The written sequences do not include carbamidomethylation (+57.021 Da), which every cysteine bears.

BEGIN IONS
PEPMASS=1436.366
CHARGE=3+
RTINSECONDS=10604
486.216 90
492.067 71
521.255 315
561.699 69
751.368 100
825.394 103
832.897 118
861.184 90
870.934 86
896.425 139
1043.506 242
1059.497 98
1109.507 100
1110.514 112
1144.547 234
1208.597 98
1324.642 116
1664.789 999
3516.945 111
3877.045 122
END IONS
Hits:
- VQEEPELAFTLGDCDVIQALDLSVPLMDVGETAMVTADSK 0.90
Formula: C185H300N44O67S3
Theoretical neutral mass: 4306.0583 Da
Explained intensity: 78%
Bond coverage: 10 of 39
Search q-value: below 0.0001
Source protein: Peptidyl-prolyl cis-trans isomerase FKBP8 (Fkbp8, O35465)
Observed mass: 4306.076 Da
Stretches of unproven order: V1-E4, P5-L7, L11-V24, P25-D28, G30-A33, M34-V35, T36-K40
Identified fragments: b4 486.22, y5 521.26, y7 751.37, b7 825.39, y16++ 832.90, b8 896.43, b9 1043.51, y11 1109.51, y11 13C 1110.51, b10 1144.55, y12 1208.60, y16 1664.79

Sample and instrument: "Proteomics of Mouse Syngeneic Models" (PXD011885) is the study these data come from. Species sampled: Mus musculus. Sample conditions: strain: CT26; tumor type: colorectal cancer; extract: membrane-enriched fraction. Protein cleavage by trypsin. These are HCD spectra acquired on Q Exactive.